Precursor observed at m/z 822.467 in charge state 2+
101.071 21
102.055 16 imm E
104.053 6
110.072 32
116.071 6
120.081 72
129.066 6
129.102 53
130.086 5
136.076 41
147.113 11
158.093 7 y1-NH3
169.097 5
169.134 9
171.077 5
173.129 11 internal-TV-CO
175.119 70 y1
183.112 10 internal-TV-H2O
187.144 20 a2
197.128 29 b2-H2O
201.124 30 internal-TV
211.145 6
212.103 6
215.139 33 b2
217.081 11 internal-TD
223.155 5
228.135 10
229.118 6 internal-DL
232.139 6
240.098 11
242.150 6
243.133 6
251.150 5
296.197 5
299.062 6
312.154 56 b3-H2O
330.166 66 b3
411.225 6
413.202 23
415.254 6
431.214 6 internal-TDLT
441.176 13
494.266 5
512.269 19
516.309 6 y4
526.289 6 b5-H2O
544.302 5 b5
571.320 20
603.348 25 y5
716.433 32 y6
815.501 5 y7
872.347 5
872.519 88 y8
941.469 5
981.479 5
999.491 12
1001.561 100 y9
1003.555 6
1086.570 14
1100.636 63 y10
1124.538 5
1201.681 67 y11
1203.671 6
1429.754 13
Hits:
* LTDLTVEGVISLLDR, probability 99%
Elemental formula: C72H126N18O25 | Calculated mass: 1642.9142 Da | Intensity explained: 60% | Bonds covered: 11 of 14 | Observed mass: 1642.919 Da | Residues the ladder does not order: L1-T2, L12-D14

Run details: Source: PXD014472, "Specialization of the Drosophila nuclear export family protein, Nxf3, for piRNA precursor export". Taxon: Drosophila melanogaster. Digestion protease: trypsin. Instrument used: Q Exactive HF. Fragmentation used: HCD.